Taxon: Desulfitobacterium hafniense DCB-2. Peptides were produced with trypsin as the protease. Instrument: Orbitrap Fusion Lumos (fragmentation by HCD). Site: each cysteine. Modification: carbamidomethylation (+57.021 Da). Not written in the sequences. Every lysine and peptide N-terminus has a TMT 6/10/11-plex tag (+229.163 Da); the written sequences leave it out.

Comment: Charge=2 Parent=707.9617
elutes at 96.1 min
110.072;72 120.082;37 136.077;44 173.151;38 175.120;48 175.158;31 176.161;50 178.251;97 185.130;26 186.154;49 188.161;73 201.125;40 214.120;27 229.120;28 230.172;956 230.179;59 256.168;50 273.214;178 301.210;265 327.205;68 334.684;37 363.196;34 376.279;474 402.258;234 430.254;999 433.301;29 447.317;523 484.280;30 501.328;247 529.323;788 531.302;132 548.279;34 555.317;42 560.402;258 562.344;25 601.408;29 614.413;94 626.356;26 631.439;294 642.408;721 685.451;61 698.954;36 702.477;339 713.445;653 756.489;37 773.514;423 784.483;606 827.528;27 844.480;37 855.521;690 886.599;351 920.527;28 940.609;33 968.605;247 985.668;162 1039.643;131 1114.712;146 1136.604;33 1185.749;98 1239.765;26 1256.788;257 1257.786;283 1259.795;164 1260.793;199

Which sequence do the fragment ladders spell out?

The precursor m/z of 707.9617 at charge 2+ translates to a neutral mass of 1413.909 Da.

y series, reading in from the C-terminus, initial value water plus a proton (19.018):
y1 376.279: +357.261 = K(+229.16)
y2 447.317: +71.038 = A
y3 560.402: +113.085 = L/I
y4 631.439: +71.037 = A
y5 702.477: +71.038 = A
y6 773.514: +71.037 = A
y7 886.599: +113.085 = L/I
y8 985.668: +99.069 = V
y9 1114.712: +129.044 = E
How far from the last y ion to MH+? 300.20 = A with the terminal +229.16

Reading from the N-terminal end, the b series starts at a proton (1.007):
b1 301.210: +300.203 = A with the terminal +229.16
b2 430.254: +129.044 = E
b3 529.323: +99.069 = V
b4 642.408: +113.085 = L/I
b5 713.445: +71.037 = A
b6 784.483: +71.038 = A
b7 855.521: +71.038 = A
b8 968.605: +113.084 = L/I
b9 1039.643: +71.038 = A
MH+ - H2O - last b ion: 357.26 = K(+229.16)

The peptide matched here is AEVLAAAIAK; its mass is calculated as 1413.896 Da. The masses do not tell L from I, so that choice is not read from the ladders.

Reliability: 0.99
Annotated peaks:
- internal LA, 185.130
- internal EV-CO, 201.125
- internal AAA, 214.120
- internal EV, 229.120
- whole tag, 230.172
- internal LAA, 256.168
- a1, 273.214
- b1, 301.210
- internal LAAA, 327.205
- y1, 376.279
- a2, 402.258
- b2, 430.254
- y2, 447.317
- a3, 501.328
- b3, 529.323
- y3, 560.402
- y4-NH3, 614.413
- y4, 631.439
- b4, 642.408
- y5-NH3, 685.451
- parent-H2O 2+, 698.954
- y5, 702.477
- b5, 713.445
- y6-NH3, 756.489
- y6, 773.514
- b6, 784.483
- a7, 827.528
- b7, 855.521
- y7, 886.599
- a8, 940.609
- b8, 968.605
- y8, 985.668
- b9, 1039.643
- y9, 1114.712